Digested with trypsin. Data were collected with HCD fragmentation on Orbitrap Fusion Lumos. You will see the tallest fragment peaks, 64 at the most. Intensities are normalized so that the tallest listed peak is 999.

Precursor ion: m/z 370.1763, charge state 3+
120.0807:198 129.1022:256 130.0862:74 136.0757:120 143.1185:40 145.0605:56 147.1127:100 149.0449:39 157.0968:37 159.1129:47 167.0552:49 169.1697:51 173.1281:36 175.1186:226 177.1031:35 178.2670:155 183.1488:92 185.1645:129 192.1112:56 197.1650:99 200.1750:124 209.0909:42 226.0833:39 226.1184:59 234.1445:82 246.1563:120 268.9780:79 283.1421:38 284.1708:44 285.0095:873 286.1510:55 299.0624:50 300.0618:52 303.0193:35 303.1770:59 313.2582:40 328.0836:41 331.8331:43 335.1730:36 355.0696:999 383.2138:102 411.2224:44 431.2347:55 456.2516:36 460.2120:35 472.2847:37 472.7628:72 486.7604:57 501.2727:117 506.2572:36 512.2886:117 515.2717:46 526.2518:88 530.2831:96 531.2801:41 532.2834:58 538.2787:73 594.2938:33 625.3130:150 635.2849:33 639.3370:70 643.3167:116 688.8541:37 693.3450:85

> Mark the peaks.
175.1186	y1 +R
246.1563	y2 +A
383.2138	y3 +H
192.1112	y3^2
530.2831	y4 +F
693.3450	y5 +Y
411.2224	y6^2 +K
331.8331	y8^3 +GD
145.0605	a2
120.0807	immonium F
136.0757	immonium Y

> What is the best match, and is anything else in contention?
DGDKYFHAR
Confidence: 99%